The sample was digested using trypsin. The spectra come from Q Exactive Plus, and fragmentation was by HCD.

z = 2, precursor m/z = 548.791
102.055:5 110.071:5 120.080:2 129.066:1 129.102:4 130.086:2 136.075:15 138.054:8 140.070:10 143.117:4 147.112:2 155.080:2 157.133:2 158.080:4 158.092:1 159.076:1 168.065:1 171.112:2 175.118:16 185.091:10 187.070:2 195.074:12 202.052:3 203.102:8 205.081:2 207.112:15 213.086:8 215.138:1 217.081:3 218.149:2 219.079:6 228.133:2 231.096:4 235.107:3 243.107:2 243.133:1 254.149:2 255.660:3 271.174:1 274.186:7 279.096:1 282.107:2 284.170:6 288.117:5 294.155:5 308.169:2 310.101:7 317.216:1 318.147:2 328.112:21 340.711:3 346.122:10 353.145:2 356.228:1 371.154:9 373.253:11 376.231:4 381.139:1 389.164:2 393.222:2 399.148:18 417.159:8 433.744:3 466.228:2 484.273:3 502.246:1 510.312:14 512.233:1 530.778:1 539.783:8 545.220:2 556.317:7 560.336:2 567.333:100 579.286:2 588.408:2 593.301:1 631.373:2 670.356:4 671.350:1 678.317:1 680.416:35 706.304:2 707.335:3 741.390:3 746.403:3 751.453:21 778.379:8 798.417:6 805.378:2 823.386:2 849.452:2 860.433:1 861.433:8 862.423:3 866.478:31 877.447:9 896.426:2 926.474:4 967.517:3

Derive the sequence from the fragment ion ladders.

For precursor m/z 548.791 and charge 2+: neutral mass 1095.567 Da.

y fragments, read from the C-terminus, starting with one water and one proton (19.018):
y1 175.118: +156.100 = R
y2 274.186: +99.068 = V
y3 373.253: +99.067 = V
y4 510.312: +137.059 = H
y5 567.333: +57.021 = G
y6 680.416: +113.083 = L/I
y7 751.453: +71.037 = A
y8 866.478: +115.025 = D
Final y -> MH+: 230.10 = a gap that may be E + T, or M + V (this step gives no order)

Beginning at a proton (1.007), read the b ions from the N-terminus:
b2 231.096: +230.089 = a gap that may be E + T (this step gives no order)
b3 346.122: +115.026 = D
b4 417.159: +71.037 = A
b(n) 823.386: +406.227 = a gap, not read here
Gap from the last b ion to MH+ - H2O: 255.18 = a gap that may be R + V (this step gives no order)

Result: [gap 230.089]DALGHVVR, incomplete where a mass is shown. Leu and Ile weigh the same, so both are written L.

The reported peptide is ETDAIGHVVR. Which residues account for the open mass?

The gap of 230.089 is ET, calculated 230.090.
Its calculated mass is 1095.567 Da, and the precursor gives 1095.567.

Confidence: high
Matched peaks: [(175.12, "y1"), (274.19, "y2"), (373.25, "y3"), (510.31, "y4"), (567.33, "y5"), (284.17, "y5++"), (680.42, "y6"), (340.71, "y6++"), (751.45, "y7"), (376.23, "y7++"), (866.48, "y8"), (433.74, "y8++"), (231.10, "b2"), (346.12, "b3"), (417.16, "b4"), (823.39, "b8"), (158.09, "y1-NH3"), (356.23, "y3-NH3"), (849.45, "y8-NH3"), (213.09, "b2-H2O"), (328.11, "b3-H2O"), (399.15, "b4-H2O"), (512.23, "b5-H2O"), (805.38, "b8-H2O"), (102.06, "a1"), (203.10, "a2"), (389.16, "a4"), (539.78, "precursor-H2O++"), (143.12, "internal IG-CO"), (159.08, "internal DA-CO"), (171.11, "internal IG"), (187.07, "internal DA"), (217.08, "internal TD"), (288.12, "internal TDA"), (294.16, "internal GHV"), (308.17, "internal IGH"), (393.22, "internal GHVV"), (110.07, "H immonium")]